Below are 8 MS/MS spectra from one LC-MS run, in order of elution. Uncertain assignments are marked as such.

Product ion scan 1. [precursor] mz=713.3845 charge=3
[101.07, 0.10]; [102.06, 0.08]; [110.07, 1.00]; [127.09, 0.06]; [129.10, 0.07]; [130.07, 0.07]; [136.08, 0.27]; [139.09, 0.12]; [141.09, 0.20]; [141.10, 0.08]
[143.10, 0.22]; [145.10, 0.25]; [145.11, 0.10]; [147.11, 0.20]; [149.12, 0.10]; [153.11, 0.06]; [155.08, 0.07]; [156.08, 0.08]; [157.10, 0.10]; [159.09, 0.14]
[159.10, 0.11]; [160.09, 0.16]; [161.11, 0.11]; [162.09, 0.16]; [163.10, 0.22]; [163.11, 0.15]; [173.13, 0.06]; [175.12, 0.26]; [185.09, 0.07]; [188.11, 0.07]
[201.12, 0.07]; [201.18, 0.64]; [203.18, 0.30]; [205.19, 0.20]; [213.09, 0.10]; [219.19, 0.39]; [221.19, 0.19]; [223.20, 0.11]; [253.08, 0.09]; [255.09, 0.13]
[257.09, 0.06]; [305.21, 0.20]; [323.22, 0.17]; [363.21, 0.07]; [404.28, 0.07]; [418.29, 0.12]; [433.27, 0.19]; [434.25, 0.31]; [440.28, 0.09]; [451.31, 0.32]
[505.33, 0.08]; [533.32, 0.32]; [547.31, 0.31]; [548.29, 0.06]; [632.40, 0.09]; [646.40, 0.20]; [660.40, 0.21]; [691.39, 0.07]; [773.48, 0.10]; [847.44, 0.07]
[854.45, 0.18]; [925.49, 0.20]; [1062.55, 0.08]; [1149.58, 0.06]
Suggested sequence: unknown

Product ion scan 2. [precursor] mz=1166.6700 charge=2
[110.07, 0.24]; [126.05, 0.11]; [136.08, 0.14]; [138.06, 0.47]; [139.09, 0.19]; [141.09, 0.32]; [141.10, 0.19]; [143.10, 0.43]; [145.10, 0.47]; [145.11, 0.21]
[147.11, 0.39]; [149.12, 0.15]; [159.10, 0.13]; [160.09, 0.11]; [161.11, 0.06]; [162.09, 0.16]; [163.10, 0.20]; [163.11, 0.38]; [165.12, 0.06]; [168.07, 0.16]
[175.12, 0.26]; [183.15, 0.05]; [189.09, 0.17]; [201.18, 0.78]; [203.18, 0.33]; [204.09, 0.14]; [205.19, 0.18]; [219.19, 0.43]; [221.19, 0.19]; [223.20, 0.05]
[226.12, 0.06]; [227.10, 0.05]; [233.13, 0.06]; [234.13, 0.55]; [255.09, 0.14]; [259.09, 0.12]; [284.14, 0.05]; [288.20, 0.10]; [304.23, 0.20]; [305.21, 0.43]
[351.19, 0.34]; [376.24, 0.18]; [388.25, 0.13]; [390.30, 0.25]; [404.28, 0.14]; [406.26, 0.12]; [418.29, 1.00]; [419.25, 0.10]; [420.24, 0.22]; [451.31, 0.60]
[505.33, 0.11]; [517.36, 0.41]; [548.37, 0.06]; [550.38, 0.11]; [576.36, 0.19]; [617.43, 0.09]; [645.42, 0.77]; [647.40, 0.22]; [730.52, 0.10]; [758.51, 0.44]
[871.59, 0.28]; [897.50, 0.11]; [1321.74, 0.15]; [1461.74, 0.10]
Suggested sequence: [iTRAQ8plex]-IVQILPWEQNEQVK[iTRAQ8plex], 70%; else anything else, 30%
Interpreted peaks:
[110.07, 0.24] = ?; [126.05, 0.11] = ?; [136.08, 0.14] = ?; [138.06, 0.47] = ?; [139.09, 0.19] = ?; [141.09, 0.32] = ?; [141.10, 0.19] = ?; [143.10, 0.43] = ?; [145.10, 0.47] = ?; [145.11, 0.21] = ?
[147.11, 0.39] = ?; [149.12, 0.15] = ?; [159.10, 0.13] = ?; [160.09, 0.11] = ?; [161.11, 0.06] = ?; [162.09, 0.16] = ?; [163.10, 0.20] = ?; [163.11, 0.38] = ?; [165.12, 0.06] = ?; [168.07, 0.16] = ?
[175.12, 0.26] = ?; [183.15, 0.05] = ?; [189.09, 0.17] = ?; [201.18, 0.78] = ?; [203.18, 0.33] = ?; [204.09, 0.14] = ?; [205.19, 0.18] = ?; [219.19, 0.43] = ?; [221.19, 0.19] = ?; [223.20, 0.05] = ?
[226.12, 0.06] = ?; [227.10, 0.05] = ?; [233.13, 0.06] = ?; [234.13, 0.55] = ?; [255.09, 0.14] = ?; [259.09, 0.12] = ?; [284.14, 0.05] = ?; [288.20, 0.10] = ?; [304.23, 0.20] = ?; [305.21, 0.43] = intact tag
[351.19, 0.34] = ?; [376.24, 0.18] = ?; [388.25, 0.13] = ?; [390.30, 0.25] = a1; [404.28, 0.14] = ?; [406.26, 0.12] = ?; [418.29, 1.00] = b1; [419.25, 0.10] = ?; [420.24, 0.22] = ?; [451.31, 0.60] = y1
[505.33, 0.11] = ?; [517.36, 0.41] = b2; [548.37, 0.06] = ?; [550.38, 0.11] = y2; [576.36, 0.19] = ?; [617.43, 0.09] = a3; [645.42, 0.77] = b3; [647.40, 0.22] = ?; [730.52, 0.10] = ?; [758.51, 0.44] = b4
[871.59, 0.28] = b5; [897.50, 0.11] = ?; [1321.74, 0.15] = ?; [1461.74, 0.10] = y9

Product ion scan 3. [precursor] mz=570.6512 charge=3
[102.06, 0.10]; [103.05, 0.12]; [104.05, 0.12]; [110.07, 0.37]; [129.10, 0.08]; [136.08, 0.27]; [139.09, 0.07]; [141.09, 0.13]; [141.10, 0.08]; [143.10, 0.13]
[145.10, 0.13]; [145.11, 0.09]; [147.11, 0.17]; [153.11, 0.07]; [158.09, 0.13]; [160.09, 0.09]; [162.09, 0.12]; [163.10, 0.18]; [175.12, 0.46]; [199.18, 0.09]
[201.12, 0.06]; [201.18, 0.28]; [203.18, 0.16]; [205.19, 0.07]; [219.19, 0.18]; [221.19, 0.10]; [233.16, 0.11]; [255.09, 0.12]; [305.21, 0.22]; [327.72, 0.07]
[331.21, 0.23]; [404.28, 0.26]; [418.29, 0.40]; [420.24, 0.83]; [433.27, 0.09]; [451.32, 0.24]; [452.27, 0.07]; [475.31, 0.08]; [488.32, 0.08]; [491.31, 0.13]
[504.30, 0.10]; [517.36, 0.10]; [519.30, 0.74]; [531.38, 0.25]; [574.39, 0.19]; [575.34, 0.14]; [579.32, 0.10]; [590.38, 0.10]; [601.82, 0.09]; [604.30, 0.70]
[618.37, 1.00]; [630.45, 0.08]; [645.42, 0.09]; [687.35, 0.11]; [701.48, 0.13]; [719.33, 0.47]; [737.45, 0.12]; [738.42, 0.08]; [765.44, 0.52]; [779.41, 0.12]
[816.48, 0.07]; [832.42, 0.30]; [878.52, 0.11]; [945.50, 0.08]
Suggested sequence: [iTRAQ8plex]-DVVFLLDGSEGVR, 99%
Modifications: an iTRAQ 8-plex tag on the N-terminus; Monoisotopic mass: 1708.9303 Da; Protein: Collagen alpha-3(VI) chain (COL6A3, P12111); Protein's organism: Homo sapiens; Order not shown by the fragments: G8-E10, G11-V12
Interpreted peaks:
[102.06, 0.10] = imm E; [103.05, 0.12] = ?; [104.05, 0.12] = ?; [110.07, 0.37] = ?; [129.10, 0.08] = ?; [136.08, 0.27] = ?; [139.09, 0.07] = ?; [141.09, 0.13] = ?; [141.10, 0.08] = ?; [143.10, 0.13] = ?
[145.10, 0.13] = ?; [145.11, 0.09] = ?; [147.11, 0.17] = ?; [153.11, 0.07] = ?; [158.09, 0.13] = y1-NH3; [160.09, 0.09] = ?; [162.09, 0.12] = ?; [163.10, 0.18] = ?; [175.12, 0.46] = y1; [199.18, 0.09] = ?
[201.12, 0.06] = ?; [201.18, 0.28] = ?; [203.18, 0.16] = ?; [205.19, 0.07] = ?; [219.19, 0.18] = ?; [221.19, 0.10] = ?; [233.16, 0.11] = ?; [255.09, 0.12] = ?; [305.21, 0.22] = intact tag; [327.72, 0.07] = ?
[331.21, 0.23] = y3; [404.28, 0.26] = ?; [418.29, 0.40] = ?; [420.24, 0.83] = b1; [433.27, 0.09] = ?; [451.32, 0.24] = ?; [452.27, 0.07] = ?; [475.31, 0.08] = ?; [488.32, 0.08] = ?; [491.31, 0.13] = a2
[504.30, 0.10] = ?; [517.36, 0.10] = ?; [519.30, 0.74] = b2; [531.38, 0.25] = ?; [574.39, 0.19] = ?; [575.34, 0.14] = ?; [579.32, 0.10] = ?; [590.38, 0.10] = a3; [601.82, 0.09] = ?; [604.30, 0.70] = y6
[618.37, 1.00] = b3; [630.45, 0.08] = ?; [645.42, 0.09] = ?; [687.35, 0.11] = ?; [701.48, 0.13] = ?; [719.33, 0.47] = y7; [737.45, 0.12] = a4; [738.42, 0.08] = ?; [765.44, 0.52] = b4; [779.41, 0.12] = ?
[816.48, 0.07] = ?; [832.42, 0.30] = y8; [878.52, 0.11] = b5; [945.50, 0.08] = y9

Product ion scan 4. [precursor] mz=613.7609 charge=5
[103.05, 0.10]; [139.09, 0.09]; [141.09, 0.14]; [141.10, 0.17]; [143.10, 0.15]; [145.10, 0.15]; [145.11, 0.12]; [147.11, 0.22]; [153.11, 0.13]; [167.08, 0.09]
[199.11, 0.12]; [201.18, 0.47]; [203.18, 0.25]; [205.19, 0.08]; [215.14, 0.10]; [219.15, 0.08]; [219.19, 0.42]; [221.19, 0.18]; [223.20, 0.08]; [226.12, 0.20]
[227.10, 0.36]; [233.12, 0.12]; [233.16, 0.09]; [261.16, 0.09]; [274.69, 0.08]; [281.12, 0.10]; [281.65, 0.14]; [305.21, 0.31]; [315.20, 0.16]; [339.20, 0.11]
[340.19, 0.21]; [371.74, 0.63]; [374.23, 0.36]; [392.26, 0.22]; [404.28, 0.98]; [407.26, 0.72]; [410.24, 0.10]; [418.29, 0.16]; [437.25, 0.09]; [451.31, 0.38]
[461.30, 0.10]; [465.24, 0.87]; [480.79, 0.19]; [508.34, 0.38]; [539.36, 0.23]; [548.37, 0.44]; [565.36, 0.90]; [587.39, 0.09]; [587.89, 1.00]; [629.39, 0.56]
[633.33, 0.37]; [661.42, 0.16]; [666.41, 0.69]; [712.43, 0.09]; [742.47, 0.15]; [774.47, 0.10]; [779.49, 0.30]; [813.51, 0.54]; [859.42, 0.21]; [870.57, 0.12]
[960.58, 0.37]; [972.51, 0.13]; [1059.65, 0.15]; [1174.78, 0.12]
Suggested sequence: no peptide assigned
Some peaks fit a peptide that may have been co-isolated: [iTRAQ8plex]-VPQIAFVITGGK[iTRAQ8plex], 3+, precursor 613.38. Ions: y1 451.31, y2 508.34, y3 565.36, b3 629.39, y4 666.41, b4 742.47, y5 779.49, b5 813.51, b6 960.58, b7 1059.65

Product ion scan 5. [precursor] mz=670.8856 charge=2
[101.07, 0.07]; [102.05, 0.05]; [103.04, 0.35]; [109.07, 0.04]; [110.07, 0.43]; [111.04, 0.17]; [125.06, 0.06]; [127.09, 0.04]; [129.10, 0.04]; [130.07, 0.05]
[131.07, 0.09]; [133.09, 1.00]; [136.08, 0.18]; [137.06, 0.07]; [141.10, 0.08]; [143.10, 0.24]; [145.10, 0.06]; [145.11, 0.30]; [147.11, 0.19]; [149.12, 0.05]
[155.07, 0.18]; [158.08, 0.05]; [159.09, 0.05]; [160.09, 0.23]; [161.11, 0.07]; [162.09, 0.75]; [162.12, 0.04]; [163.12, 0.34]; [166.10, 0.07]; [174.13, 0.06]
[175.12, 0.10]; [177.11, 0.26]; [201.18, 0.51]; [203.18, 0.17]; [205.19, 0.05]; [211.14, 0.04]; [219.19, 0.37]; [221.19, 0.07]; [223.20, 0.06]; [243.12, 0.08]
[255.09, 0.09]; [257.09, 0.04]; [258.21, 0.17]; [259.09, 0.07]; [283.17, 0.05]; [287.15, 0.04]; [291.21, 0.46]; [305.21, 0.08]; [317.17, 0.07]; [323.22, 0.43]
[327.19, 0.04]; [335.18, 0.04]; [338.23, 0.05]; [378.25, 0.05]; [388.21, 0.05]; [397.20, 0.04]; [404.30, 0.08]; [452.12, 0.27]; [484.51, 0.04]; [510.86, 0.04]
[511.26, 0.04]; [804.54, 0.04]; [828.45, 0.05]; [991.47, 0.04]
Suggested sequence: unidentified

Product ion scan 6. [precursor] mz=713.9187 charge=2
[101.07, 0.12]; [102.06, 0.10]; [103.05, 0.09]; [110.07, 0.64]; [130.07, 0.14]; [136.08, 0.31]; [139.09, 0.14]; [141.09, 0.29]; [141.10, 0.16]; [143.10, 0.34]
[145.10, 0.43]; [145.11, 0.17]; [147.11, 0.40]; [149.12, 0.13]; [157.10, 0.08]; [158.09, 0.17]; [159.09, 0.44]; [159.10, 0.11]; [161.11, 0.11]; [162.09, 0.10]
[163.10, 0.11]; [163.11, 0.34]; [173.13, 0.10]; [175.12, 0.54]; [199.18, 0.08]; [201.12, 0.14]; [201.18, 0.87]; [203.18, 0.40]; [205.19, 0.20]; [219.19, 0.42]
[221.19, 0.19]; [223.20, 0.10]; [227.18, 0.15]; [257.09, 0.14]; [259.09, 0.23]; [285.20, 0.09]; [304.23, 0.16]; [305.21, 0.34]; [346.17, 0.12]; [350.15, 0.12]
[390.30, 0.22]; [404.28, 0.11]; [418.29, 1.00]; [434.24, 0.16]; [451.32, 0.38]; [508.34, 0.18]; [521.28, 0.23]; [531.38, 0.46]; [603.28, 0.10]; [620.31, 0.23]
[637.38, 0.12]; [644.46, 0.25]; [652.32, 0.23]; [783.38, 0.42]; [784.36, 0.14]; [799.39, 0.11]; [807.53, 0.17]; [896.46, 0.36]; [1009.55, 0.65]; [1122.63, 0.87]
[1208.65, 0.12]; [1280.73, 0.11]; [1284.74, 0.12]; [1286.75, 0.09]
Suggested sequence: [iTRAQ8plex]-LLIYWASTR, 99%
Modifications: an iTRAQ 8-plex tag on the N-terminus; Monoisotopic mass: 1425.8287 Da; Protein: Immunoglobulin kappa variable 4-1 (IGKV4-1, P06312); Protein's organism: Homo sapiens; Order not shown by the fragments: A6-T8
Interpreted peaks:
[101.07, 0.12] = ?; [102.06, 0.10] = ?; [103.05, 0.09] = ?; [110.07, 0.64] = ?; [130.07, 0.14] = ?; [136.08, 0.31] = imm Y; [139.09, 0.14] = ?; [141.09, 0.29] = ?; [141.10, 0.16] = ?; [143.10, 0.34] = ?
[145.10, 0.43] = ?; [145.11, 0.17] = ?; [147.11, 0.40] = ?; [149.12, 0.13] = ?; [157.10, 0.08] = ?; [158.09, 0.17] = y1-NH3; [159.09, 0.44] = imm W; [159.10, 0.11] = ?; [161.11, 0.11] = ?; [162.09, 0.10] = ?
[163.10, 0.11] = ?; [163.11, 0.34] = ?; [173.13, 0.10] = ?; [175.12, 0.54] = y1; [199.18, 0.08] = ?; [201.12, 0.14] = ?; [201.18, 0.87] = ?; [203.18, 0.40] = ?; [205.19, 0.20] = ?; [219.19, 0.42] = ?
[221.19, 0.19] = ?; [223.20, 0.10] = ?; [227.18, 0.15] = ?; [257.09, 0.14] = ?; [259.09, 0.23] = ?; [285.20, 0.09] = ?; [304.23, 0.16] = ?; [305.21, 0.34] = ?; [346.17, 0.12] = y3-NH3; [350.15, 0.12] = ?
[390.30, 0.22] = a1; [404.28, 0.11] = ?; [418.29, 1.00] = b1; [434.24, 0.16] = y4; [451.32, 0.38] = ?; [508.34, 0.18] = ?; [521.28, 0.23] = ?; [531.38, 0.46] = b2; [603.28, 0.10] = y5-NH3; [620.31, 0.23] = y5
[637.38, 0.12] = ?; [644.46, 0.25] = b3; [652.32, 0.23] = ?; [783.38, 0.42] = y6; [784.36, 0.14] = ?; [799.39, 0.11] = ?; [807.53, 0.17] = b4; [896.46, 0.36] = y7; [1009.55, 0.65] = y8; [1122.63, 0.87] = ?
[1208.65, 0.12] = ?; [1280.73, 0.11] = ?; [1284.74, 0.12] = ?; [1286.75, 0.09] = ?

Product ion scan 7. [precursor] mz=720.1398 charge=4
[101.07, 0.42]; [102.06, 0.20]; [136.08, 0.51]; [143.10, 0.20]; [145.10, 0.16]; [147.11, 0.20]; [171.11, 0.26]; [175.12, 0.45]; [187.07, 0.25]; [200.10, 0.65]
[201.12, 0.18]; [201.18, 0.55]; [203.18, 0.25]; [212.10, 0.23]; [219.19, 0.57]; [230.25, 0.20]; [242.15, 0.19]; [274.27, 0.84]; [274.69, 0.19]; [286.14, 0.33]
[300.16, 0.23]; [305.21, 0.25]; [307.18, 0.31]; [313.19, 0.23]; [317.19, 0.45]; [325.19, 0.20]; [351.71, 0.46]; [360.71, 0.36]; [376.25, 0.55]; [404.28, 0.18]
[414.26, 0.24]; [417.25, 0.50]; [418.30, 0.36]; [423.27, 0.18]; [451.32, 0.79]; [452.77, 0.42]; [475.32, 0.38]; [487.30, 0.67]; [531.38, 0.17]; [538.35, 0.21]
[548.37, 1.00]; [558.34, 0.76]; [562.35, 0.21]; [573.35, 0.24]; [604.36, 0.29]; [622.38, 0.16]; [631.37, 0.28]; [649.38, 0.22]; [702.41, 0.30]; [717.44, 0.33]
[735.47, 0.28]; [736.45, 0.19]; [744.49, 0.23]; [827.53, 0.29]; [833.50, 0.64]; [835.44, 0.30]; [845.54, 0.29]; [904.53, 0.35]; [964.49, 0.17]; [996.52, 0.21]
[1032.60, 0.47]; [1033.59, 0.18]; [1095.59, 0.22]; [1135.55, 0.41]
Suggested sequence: [iTRAQ8plex]-AVSSAIAQLLGEVAQGNENYAGIAAR, 99%
Modifications: an iTRAQ 8-plex tag on the N-terminus; Monoisotopic mass: 2876.5299 Da; Protein: Talin-1 (TLN1, Q9Y490); Protein's organism: Homo sapiens; Order not shown by the fragments: A5-I6, L9-Q15, G16-N17, N19-Y20, G22-I23
Interpreted peaks:
[101.07, 0.42] = imm Q; [102.06, 0.20] = imm E; [136.08, 0.51] = imm Y; [143.10, 0.20] = ?; [145.10, 0.16] = ?; [147.11, 0.20] = ?; [171.11, 0.26] = ?; [175.12, 0.45] = y1; [187.07, 0.25] = ?; [200.10, 0.65] = ?
[201.12, 0.18] = ?; [201.18, 0.55] = ?; [203.18, 0.25] = ?; [212.10, 0.23] = ?; [219.19, 0.57] = ?; [230.25, 0.20] = ?; [242.15, 0.19] = internal AGI; [274.27, 0.84] = ?; [274.69, 0.19] = ?; [286.14, 0.33] = internal GEV
[300.16, 0.23] = internal LGE; [305.21, 0.25] = intact tag; [307.18, 0.31] = ?; [313.19, 0.23] = internal IAQ; [317.19, 0.45] = y3; [325.19, 0.20] = ?; [351.71, 0.46] = ?; [360.71, 0.36] = ?; [376.25, 0.55] = b1; [404.28, 0.18] = ?
[414.26, 0.24] = ?; [417.25, 0.50] = ?; [418.30, 0.36] = ?; [423.27, 0.18] = ?; [451.32, 0.79] = ?; [452.77, 0.42] = ?; [475.32, 0.38] = b2; [487.30, 0.67] = y5; [531.38, 0.17] = ?; [538.35, 0.21] = ?
[548.37, 1.00] = ?; [558.34, 0.76] = y6; [562.35, 0.21] = b3; [573.35, 0.24] = ?; [604.36, 0.29] = ?; [622.38, 0.16] = ?; [631.37, 0.28] = b4-H2O; [649.38, 0.22] = b4; [702.41, 0.30] = b5-H2O; [717.44, 0.33] = ?
[735.47, 0.28] = ?; [736.45, 0.19] = ?; [744.49, 0.23] = ?; [827.53, 0.29] = ?; [833.50, 0.64] = b6; [835.44, 0.30] = y8; [845.54, 0.29] = ?; [904.53, 0.35] = b7; [964.49, 0.17] = y9; [996.52, 0.21] = ?
[1032.60, 0.47] = b8; [1033.59, 0.18] = ?; [1095.59, 0.22] = ?; [1135.55, 0.41] = y11

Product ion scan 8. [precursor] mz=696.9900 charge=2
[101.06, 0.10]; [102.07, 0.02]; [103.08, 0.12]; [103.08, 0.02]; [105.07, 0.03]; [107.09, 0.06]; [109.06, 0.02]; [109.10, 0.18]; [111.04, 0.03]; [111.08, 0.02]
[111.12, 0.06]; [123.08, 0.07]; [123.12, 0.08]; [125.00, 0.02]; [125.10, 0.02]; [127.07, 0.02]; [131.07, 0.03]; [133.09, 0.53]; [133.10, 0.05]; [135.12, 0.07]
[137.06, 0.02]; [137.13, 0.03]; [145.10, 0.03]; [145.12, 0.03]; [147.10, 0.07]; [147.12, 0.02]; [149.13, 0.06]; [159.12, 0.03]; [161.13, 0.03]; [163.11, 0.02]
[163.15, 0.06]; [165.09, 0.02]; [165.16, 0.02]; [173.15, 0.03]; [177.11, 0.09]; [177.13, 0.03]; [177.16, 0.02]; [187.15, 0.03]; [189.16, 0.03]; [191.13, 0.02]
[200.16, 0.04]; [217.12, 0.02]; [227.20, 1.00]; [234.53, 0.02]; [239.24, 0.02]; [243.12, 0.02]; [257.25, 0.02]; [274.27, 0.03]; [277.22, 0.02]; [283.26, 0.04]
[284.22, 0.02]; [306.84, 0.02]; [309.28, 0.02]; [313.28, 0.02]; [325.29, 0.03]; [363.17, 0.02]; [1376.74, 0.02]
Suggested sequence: unassigned

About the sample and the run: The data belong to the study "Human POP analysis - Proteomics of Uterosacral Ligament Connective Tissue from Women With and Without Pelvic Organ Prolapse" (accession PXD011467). Taxonomy: Homo sapiens. Recorded for this sample: material: uterosacral ligament connective tissue. Digestion enzyme: trypsin. Instrument = Q Exactive.